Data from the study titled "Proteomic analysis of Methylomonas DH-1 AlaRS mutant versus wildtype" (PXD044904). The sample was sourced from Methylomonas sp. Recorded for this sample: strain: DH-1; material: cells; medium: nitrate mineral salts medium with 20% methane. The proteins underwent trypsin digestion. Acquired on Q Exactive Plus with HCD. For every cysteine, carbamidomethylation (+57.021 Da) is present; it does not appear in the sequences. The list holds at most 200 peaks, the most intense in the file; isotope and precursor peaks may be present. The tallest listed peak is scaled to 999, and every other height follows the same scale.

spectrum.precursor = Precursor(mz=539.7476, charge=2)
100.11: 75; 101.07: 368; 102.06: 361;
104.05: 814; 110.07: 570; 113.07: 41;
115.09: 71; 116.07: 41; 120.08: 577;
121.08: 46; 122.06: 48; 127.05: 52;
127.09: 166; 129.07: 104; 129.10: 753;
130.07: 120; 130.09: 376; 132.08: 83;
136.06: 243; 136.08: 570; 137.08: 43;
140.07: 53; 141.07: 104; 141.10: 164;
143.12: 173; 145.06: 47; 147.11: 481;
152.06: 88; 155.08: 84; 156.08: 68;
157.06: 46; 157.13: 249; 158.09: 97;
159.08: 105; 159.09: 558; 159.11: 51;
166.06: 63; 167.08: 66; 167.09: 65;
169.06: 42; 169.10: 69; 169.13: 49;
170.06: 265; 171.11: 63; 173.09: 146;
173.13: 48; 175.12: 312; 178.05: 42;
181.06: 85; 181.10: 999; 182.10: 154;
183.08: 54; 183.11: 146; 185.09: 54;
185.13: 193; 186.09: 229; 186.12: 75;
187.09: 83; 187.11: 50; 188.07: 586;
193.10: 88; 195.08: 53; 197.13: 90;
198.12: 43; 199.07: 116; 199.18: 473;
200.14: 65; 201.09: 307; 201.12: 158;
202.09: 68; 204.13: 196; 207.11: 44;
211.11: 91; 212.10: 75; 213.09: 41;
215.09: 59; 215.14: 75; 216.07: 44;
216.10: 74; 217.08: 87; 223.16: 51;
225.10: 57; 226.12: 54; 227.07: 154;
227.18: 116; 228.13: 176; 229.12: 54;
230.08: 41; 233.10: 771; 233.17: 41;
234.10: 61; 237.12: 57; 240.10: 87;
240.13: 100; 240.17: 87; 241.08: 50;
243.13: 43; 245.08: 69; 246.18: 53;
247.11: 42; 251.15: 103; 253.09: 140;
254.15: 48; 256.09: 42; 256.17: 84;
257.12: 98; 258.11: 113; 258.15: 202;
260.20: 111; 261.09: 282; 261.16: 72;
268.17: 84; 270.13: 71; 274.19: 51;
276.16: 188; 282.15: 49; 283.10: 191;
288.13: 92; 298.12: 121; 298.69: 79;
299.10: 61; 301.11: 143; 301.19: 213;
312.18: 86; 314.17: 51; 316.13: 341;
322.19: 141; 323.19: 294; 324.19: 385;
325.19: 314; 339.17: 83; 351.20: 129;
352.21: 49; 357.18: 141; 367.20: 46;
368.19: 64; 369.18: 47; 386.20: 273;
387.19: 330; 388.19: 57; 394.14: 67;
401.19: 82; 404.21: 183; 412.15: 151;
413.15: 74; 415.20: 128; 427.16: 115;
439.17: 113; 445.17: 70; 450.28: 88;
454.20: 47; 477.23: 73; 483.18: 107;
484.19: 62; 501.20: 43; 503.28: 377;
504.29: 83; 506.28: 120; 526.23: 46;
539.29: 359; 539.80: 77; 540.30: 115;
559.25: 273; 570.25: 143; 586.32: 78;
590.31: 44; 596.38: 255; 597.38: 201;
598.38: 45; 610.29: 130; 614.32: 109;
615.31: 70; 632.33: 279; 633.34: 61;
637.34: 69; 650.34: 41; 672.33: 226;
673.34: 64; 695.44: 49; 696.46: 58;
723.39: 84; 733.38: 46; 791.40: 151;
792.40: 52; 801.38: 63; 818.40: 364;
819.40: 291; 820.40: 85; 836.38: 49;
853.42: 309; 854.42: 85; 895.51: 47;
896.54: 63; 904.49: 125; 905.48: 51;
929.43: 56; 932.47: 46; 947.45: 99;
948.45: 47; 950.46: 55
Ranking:
1. MEWEVQEK (confidence 0.99)
Calculated monoisotopic mass: 1077.4801 Da; Intensity explained: 30%; Bond coverage: 7 of 7; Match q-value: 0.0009; Neutral mass: 1077.481 Da
Annotation:
- 101.07: Q immonium
- 102.06: E immonium
- 104.05: M immonium
- 129.10: y1-H2O
- 130.09: y1-NH3
- 147.11: y1
- 159.09: W immonium
- 233.10: a2
- 234.10: a2 M+1
- 258.15: y2-H2O
- 261.09: b2
- 276.16: y2
- 339.17: int. EVQ-H2O
- 357.18: int. EVQ
- 386.20: y3-H2O
- 387.19: y3-NH3
- 388.19: y3-NH3 M+1
- 401.19: y6-NH3++
- 404.21: y3
- 415.20: int. WEV
- 427.16: int. EWE-H2O
- 445.17: int. EWE
- 503.28: y4
- 504.29: y4 M+1
- 614.32: y5-H2O
- 615.31: y5-H2O M+1
- 632.33: y5
- 633.34: y5 M+1
- 801.38: y6-NH3
- 818.40: y6
- 819.40: y6 M+1
- 820.40: y6 M+2
- 929.43: y7-H2O
- 947.45: y7
- 948.45: y7 M+1